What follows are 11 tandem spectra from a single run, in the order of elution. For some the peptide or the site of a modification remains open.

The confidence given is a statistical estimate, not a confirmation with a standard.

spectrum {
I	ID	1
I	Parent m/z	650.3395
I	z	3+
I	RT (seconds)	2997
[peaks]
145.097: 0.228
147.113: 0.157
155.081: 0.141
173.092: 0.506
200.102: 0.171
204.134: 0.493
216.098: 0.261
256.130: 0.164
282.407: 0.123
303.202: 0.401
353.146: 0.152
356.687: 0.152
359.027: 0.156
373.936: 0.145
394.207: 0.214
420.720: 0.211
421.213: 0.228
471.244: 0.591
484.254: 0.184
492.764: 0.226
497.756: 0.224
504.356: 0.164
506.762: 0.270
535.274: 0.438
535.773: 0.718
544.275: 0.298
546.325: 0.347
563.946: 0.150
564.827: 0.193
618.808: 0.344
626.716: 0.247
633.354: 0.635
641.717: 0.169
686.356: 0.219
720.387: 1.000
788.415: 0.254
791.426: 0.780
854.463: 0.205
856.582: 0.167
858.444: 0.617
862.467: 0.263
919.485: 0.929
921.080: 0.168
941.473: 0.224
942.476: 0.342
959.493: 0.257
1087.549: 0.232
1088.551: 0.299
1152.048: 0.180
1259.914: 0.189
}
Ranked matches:
1. SGATRVNTATAGAASSGSVVGK [firm]
Elemental formula: C78H137N27O31; Calculated mass: 1947.9974 Da; Explained intensity: 67%; Bond coverage: 14 of 21; Protein's organism: Trypanosoma cruzi; Neutral mass: 1947.997 Da; Peptide ends: one end was not made by the enzyme
Assigned peaks: internal AT-CO at 145.10 | y1 at 147.11 | internal AT-H2O at 155.08 | internal AT at 173.09 | internal AGA at 200.10 | y2 at 204.13 | b3 at 216.10 | y3 at 303.20 | b8++ at 394.21 | b9-H2O++ at 420.72 | b9-NH3++ at 421.21 | b10-H2O++ at 471.24 | b11-H2O++ at 506.76 | b12-H2O++ at 535.27 | b12++ at 544.28 | y6 at 546.33 | y7 at 633.35 | b7 at 686.36 | y8 at 720.39 | y9 at 791.43 | b9 at 858.44 | y10 at 862.47 | y11 at 919.49 | b10-H2O at 941.47 | b10 at 959.49 | b12 at 1087.55 | b12 isotope at 1088.55

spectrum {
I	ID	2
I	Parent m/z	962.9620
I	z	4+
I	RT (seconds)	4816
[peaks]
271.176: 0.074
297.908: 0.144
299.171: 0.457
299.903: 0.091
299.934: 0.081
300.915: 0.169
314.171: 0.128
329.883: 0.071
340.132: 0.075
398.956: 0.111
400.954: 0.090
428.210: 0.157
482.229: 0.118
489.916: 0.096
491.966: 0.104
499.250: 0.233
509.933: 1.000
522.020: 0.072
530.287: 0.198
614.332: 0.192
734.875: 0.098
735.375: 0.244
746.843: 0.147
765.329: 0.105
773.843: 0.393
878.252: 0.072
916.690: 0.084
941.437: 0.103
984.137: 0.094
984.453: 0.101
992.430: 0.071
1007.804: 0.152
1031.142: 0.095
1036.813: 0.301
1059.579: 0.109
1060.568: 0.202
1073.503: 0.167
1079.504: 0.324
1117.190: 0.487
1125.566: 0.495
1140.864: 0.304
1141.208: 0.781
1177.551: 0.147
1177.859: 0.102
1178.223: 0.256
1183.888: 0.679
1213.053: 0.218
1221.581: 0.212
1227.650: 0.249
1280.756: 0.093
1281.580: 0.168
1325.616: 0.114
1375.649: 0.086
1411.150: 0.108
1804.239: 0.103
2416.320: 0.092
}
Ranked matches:
1. NAIEALQSAEATSHAASSATSGTAKHDDPAATDEKHTR isolated at M+1 [good]
Elemental formula: C156H251N51O63; Calculated mass: 3846.8005 Da; Explained intensity: 52%; Bond coverage: 15 of 37; Protein's organism: Trypanosoma cruzi; Neutral mass: 3847.819 Da (M+1 peak)
Assigned peaks: a3 at 271.18 | b3 at 299.17 | internal AIE at 314.17 | b4 at 428.21 | b5-NH3 at 482.23 | b5 at 499.25 | y13++ at 746.84 | y29+++ at 984.14 | y30+++ at 1007.80 | y31+++ at 1036.81 | y32+++ at 1079.50 | y33+++ at 1117.19 | y10 at 1125.57 | y34+++ at 1140.86 | y34+++ isotope at 1141.21 | y23++ at 1177.55 | y35+++ at 1183.89 | y24++ at 1213.05 | y36+++ at 1221.58 | y25++ at 1281.58 | y27++ at 1375.65 | y28++ at 1411.15

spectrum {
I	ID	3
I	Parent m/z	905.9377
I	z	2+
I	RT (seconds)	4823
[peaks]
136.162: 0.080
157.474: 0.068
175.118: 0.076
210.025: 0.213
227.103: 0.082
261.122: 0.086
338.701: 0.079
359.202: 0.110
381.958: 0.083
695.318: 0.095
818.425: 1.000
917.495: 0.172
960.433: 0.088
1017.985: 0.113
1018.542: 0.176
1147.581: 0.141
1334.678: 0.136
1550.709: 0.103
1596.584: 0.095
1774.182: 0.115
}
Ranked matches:
1. YPESWETVPPHQPSR isolated at M+1 [firm]
Elemental formula: C82H116N22O25; Calculated mass: 1808.8482 Da; Explained intensity: 59%; Bond coverage: 7 of 14; Neutral mass: 1809.861 Da (M+1 peak)
Assigned peaks: y1 at 175.12 | internal PE at 227.10 | b2 at 261.12 | y3 at 359.20 | y7 at 818.43 | y8 at 917.50 | y9 at 1018.54 | y10 at 1147.58

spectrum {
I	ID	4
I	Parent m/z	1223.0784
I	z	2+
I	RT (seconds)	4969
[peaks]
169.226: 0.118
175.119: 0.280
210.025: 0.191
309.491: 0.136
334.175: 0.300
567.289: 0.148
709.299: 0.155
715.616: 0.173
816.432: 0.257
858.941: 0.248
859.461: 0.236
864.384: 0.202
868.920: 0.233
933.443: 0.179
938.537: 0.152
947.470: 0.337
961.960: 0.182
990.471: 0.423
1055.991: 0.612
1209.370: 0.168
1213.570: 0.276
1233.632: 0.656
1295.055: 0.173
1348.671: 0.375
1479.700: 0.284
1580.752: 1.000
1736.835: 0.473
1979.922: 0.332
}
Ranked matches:
1. YGLMGGEGVTMDSAKMQQQKER isolated at M+1 [firm]
Elemental formula: C100H166N30O35S3; Calculated mass: 2443.1294 Da; Explained intensity: 77%; Bond coverage: 12 of 21; Neutral mass: 2444.142 Da (M+1 peak)
Assigned peaks: y1 at 175.12 | b3 at 334.18 | y6 at 816.43 | b9 at 864.38 | y15++ at 868.92 | y16++ at 933.44 | y7 at 947.47 | y17++ at 961.96 | y18++ at 990.47 | y19++ at 1055.99 | parent-H2O++ at 1213.57 | y10 at 1233.63 | y11 at 1348.67 | y12 at 1479.70 | y13 at 1580.75 | y15 at 1736.84 | y18 at 1979.92

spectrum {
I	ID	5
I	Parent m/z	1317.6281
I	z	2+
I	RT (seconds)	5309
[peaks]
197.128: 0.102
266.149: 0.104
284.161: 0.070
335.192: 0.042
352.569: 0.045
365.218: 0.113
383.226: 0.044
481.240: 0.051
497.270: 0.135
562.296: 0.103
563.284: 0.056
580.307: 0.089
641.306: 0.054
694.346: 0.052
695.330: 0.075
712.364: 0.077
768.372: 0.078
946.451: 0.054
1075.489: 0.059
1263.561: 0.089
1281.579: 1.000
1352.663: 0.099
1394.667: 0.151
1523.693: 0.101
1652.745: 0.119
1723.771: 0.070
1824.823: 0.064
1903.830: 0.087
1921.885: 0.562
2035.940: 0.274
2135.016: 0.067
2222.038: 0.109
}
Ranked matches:
1. NTPVSVNPTAEEIPAESESGTTSKTS isolated at M+1 [good]
Elemental formula: C108H177N29O47; Calculated mass: 2632.2352 Da; Explained intensity: 88%; Bond coverage: 12 of 25; Protein's organism: Trypanosoma cruzi; Neutral mass: 2633.242 Da (M+1 peak)
Assigned peaks: internal PV at 197.13 | internal PVS-H2O at 266.15 | internal PVS at 284.16 | y3 at 335.19 | internal PVSV at 383.23 | b5-H2O at 481.24 | internal PVSVN at 497.27 | b6-H2O at 580.31 | y13++ at 641.31 | b7-H2O at 694.35 | b7-NH3 at 695.33 | b7 at 712.36 | y8 at 768.37 | y13-H2O at 1263.56 | y13 at 1281.58 | b13 at 1352.66 | y14 at 1394.67 | y15 at 1523.69 | y16 at 1652.75 | y17 at 1723.77 | y18 at 1824.82 | y19 at 1921.89 | y20 at 2035.94 | y21 at 2135.02 | y22 at 2222.04

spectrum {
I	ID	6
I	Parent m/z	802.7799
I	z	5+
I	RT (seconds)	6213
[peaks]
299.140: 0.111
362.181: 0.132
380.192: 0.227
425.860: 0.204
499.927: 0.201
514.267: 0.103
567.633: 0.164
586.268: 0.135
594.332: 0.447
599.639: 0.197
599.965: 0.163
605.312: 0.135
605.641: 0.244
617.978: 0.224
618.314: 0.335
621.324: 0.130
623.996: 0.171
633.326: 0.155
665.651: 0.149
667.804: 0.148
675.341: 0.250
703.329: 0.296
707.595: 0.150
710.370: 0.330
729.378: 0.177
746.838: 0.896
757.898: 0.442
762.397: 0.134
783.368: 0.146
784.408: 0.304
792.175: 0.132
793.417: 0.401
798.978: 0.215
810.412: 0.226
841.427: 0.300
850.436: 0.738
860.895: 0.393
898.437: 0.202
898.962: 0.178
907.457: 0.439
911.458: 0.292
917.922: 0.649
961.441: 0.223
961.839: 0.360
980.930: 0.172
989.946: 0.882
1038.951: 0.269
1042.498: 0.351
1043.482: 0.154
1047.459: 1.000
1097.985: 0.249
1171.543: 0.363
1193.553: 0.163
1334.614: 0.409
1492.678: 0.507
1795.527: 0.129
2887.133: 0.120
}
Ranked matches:
1. ELHQLLGRPHGFEANNTDGSNDISAYEMTTDQRYK isolated at M+2 [firm]
Elemental formula: C170H259N51O60S; Calculated mass: 4006.8504 Da; Explained intensity: 74%; Bond coverage: 19 of 34; Neutral mass: 4008.863 Da (M+2 peak)
Assigned peaks: b3-H2O at 362.18 | b3 at 380.19 | y9++ at 586.27 | y4 at 594.33 | b16+++ at 605.31 | b16+++ isotope at 605.64 | b5 at 621.32 | y10++ at 667.80 | y11++ at 703.33 | y12++ at 746.84 | b13++ at 757.90 | b14-H2O++ at 784.41 | b14++ at 793.42 | parent-NH3^5 at 798.98 | y6 at 810.41 | b15-H2O++ at 841.43 | b15++ at 850.44 | y14++ at 860.90 | b16-H2O++ at 898.44 | b16-NH3++ at 898.96 | b16++ at 907.46 | y7 at 911.46 | y15++ at 917.92 | y16++ at 961.44 | y17-H2O++ at 980.93 | y17++ at 989.95 | y18-NH3++ at 1038.95 | y8 at 1042.50 | y18++ at 1047.46 | y19++ at 1097.99 | y9 at 1171.54 | b22-NH3++ at 1193.55 | y10 at 1334.61 | y12 at 1492.68

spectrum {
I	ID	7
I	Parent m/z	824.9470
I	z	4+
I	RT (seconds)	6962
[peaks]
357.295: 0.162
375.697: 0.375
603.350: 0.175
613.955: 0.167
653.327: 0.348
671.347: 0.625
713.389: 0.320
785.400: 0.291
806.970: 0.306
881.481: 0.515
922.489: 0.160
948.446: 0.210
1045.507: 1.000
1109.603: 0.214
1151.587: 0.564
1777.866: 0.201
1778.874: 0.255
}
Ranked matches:
1. RAEGGVTPILGGPLAKPQHAADIPYYYGNIR isolated at M+2 [tentative]
Neutral mass: 3295.759 Da (M+2 peak)
Assigned peaks: b8-H2O++ at 375.70 | b7 at 671.35 | y6 at 785.40 | b9 at 881.48 | y7 at 948.45 | y8 at 1045.51 | y15 at 1777.87 | y15 isotope at 1778.87

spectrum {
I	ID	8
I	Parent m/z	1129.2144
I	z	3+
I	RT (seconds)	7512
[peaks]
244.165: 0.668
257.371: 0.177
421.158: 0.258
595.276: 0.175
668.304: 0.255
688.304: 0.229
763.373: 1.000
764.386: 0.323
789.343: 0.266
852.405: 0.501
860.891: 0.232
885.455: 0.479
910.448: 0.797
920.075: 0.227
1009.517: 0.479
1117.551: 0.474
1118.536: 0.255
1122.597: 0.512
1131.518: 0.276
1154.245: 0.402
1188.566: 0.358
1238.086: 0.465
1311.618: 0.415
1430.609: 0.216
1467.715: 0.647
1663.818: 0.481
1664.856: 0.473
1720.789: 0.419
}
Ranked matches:
1. ERSWETKTVGEESSNPVC[+57.0215]NALVFPYC[+57.0215]VPK isolated at M+2 [good]
Elemental formula: C148H227N39O48S2; Calculated mass: 3382.5962 Da; Explained intensity: 57%; Bond coverage: 10 of 28; Neutral mass: 3384.621 Da (M+2 peak)
Assigned peaks: y2 at 244.17 | b5 at 688.30 | y6 at 763.37 | b6 at 789.34 | b15++ at 860.89 | y7 at 910.45 | y8 at 1009.52 | b9 at 1117.55 | y9 at 1122.60 | b20++ at 1131.52 | y12 at 1467.72 | y14 at 1663.82 | b15 at 1720.79

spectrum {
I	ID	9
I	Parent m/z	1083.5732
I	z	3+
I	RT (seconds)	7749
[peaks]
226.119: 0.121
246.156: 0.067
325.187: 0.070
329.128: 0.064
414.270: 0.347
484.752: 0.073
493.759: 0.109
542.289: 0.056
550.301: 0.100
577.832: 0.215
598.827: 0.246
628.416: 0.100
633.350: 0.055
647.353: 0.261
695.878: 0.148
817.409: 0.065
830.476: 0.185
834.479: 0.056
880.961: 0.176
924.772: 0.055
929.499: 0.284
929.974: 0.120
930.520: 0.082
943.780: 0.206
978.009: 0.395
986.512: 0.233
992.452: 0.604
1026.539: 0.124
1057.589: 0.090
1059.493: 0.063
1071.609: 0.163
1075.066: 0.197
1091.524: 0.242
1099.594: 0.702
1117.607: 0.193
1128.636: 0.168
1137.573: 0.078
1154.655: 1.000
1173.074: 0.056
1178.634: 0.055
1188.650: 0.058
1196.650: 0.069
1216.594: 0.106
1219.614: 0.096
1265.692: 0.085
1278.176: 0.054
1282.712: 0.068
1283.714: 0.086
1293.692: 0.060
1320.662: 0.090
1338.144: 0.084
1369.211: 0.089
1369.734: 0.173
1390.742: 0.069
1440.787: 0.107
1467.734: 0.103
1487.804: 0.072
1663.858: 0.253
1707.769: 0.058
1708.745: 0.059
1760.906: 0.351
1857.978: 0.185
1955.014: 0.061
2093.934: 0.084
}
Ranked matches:
1. AVVELC[+57.0215]ASRIPPPPPPVFTKVPEEAYMPR isolated at M+1 [good]
Elemental formula: C149H235N37O40S2; Calculated mass: 3246.6933 Da; Explained intensity: 52%; Bond coverage: 12 of 28; Neutral mass: 3247.698 Da (M+1 peak)
Assigned peaks: b9-H2O++ at 484.75 | b9++ at 493.76 | b10++ at 550.30 | b11++ at 598.83 | b12++ at 647.35 | b13++ at 695.88 | y15++ at 880.96 | y17++ at 978.01 | b9 at 986.51 | y8 at 992.45 | y18++ at 1026.54 | y19++ at 1075.07 | y9 at 1091.52 | b10 at 1099.59 | b21++ at 1128.64 | b11-H2O at 1178.63 | b11 at 1196.65 | y10 at 1219.61 | b12 at 1293.69 | y11 at 1320.66 | b13 at 1390.74 | y12 at 1467.73 | b14 at 1487.80 | y14 at 1663.86 | y15 at 1760.91 | y16 at 1857.98 | y17 at 1955.01

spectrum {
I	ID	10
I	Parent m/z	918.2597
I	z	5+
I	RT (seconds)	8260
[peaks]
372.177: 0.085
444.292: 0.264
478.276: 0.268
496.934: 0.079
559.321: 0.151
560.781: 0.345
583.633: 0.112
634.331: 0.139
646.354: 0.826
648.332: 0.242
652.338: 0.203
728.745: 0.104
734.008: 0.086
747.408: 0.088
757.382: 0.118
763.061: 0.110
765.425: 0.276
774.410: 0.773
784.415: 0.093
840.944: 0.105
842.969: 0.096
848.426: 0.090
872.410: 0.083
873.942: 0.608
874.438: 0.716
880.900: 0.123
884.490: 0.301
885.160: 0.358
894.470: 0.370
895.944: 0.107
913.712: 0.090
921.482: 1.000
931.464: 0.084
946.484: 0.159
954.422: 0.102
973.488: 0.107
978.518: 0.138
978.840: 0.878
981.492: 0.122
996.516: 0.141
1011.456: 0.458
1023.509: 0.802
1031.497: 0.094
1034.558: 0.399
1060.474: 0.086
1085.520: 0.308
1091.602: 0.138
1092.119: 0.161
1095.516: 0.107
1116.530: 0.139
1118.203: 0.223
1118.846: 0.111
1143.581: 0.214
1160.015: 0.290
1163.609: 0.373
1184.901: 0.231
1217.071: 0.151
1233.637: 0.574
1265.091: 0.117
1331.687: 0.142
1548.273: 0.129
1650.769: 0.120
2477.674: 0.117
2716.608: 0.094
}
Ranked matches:
1. HNLISSLEEPLPC[+57.0215]PAEADKSLYHDYLFNPAEIFQSDGLVR isolated at M+2 [good]
Elemental formula: C206H310N52O65S; Calculated mass: 4584.2271 Da; Explained intensity: 50%; Bond coverage: 16 of 39; Protein's organism: Trypanosoma cruzi; Neutral mass: 4586.262 Da (M+2 peak)
Assigned peaks: internal LEE at 372.18 | y4 at 444.29 | b4 at 478.28 | y5 at 559.32 | b10++ at 560.78 | b6-H2O at 634.33 | y6 at 646.35 | b6 at 652.34 | b7-H2O at 747.41 | y7-NH3 at 757.38 | b7 at 765.43 | y7 at 774.41 | b8 at 894.47 | y8 at 921.48 | b9 at 1023.51 | y9 at 1034.56 | b28+++ at 1085.52 | y29+++ at 1118.20 | y10 at 1163.61 | b11 at 1233.64 | y12 at 1331.69 | y27++ at 1548.27

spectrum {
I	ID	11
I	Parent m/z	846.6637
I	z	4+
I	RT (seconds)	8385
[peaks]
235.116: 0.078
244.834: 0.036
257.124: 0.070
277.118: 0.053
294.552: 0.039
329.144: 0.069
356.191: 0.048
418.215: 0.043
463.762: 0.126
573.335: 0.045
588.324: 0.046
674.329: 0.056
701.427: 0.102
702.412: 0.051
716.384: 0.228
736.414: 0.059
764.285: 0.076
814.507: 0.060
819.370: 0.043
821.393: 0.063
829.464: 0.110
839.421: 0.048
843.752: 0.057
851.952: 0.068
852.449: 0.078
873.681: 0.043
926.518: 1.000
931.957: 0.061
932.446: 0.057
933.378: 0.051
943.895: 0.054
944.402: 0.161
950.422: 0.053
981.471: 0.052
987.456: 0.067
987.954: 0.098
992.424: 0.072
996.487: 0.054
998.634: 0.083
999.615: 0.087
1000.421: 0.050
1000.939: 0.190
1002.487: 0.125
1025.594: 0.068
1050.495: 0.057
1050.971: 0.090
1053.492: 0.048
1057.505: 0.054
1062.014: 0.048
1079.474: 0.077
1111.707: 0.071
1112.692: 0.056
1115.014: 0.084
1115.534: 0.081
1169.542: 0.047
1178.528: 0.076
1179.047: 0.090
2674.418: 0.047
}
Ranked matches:
1. NVDIPHYYLFEEC[+57.0215]C[+57.0215]ADNMLALIKQLNAK isolated at M+1 [good]
Elemental formula: C150H232N38O45S3; Calculated mass: 3381.6196 Da; Explained intensity: 21%; Bond coverage: 13 of 27; Neutral mass: 3382.626 Da (M+1 peak)
Assigned peaks: b3 at 329.14 | y5 at 573.34 | y6 at 701.43 | y13++ at 736.41 | y7 at 814.51 | b7-H2O at 821.39 | b7 at 839.42 | y15++ at 851.95 | y15++ isotope at 852.45 | y16++ at 931.96 | y17++ at 996.49 | y9 at 998.63 | b8 at 1002.49 | y10 at 1111.71 | b9 at 1115.53

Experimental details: The study covers Leishmania tarentolae and Trypanosoma cruzi cruzi. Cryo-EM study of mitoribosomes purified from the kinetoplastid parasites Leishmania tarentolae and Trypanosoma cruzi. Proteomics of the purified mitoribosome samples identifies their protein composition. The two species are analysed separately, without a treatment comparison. Proteins were cut into peptides with trypsin. Instrument of acquisition: Q Exactive.